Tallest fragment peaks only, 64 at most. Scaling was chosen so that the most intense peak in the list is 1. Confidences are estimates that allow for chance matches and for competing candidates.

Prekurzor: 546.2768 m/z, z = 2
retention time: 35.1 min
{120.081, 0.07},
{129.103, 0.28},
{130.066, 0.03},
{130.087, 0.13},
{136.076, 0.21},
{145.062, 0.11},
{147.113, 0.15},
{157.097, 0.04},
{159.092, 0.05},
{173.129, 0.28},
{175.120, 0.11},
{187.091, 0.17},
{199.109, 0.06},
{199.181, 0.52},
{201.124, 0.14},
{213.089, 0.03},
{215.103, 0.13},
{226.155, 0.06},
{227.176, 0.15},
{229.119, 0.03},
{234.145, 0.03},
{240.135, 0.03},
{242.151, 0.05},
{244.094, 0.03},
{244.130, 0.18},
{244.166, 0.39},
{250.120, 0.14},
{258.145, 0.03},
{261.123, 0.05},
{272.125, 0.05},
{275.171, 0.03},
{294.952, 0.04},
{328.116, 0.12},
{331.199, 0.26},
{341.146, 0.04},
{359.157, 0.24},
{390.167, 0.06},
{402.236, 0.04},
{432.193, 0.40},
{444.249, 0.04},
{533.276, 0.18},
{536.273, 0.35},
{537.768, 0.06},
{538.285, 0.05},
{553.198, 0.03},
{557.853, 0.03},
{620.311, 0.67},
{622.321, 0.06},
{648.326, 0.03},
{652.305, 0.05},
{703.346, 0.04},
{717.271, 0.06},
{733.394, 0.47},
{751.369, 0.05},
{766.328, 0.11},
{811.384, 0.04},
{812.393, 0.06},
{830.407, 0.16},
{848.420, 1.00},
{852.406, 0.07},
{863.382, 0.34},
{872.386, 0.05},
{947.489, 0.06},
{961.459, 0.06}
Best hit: SGVDLSMASPK
Confidence: very high
Also possible: -
Modifications: none
Monoisotopic mass: 1090.5329 Da
Cleavages seen: 9 of 10
From protein: E3 ubiquitin-protein ligase RNF135 (RNF135, Q8IUD6)
Location: 176-186
Neutral mass: 1090.539 Da
Order taken from the database: S1-G2
Fragment ions: 848.420 = y8 | 620.311 = y6 | 733.394 = y7 | 244.166 = y2 | 129.103 = y1-H2O | 173.129 = int. LS-CO | 331.199 = y3 | 359.157 = b4 | 244.130 = b3 | 533.276 = y5 | 830.407 = y8-H2O | 147.113 = y1 | 201.124 = int. LS | 130.087 = y1-NH3 | 215.103 = int. VD | 145.062 = b2 | 226.155 = y2-H2O | 947.489 = y9 | 272.125 = int. GVD | 402.236 = y4 | 341.146 = b4-H2O | 157.097 = int. GV | 229.119 = int. DL

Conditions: Organism(s): Homo sapiens. Which fragmentation method? HCD.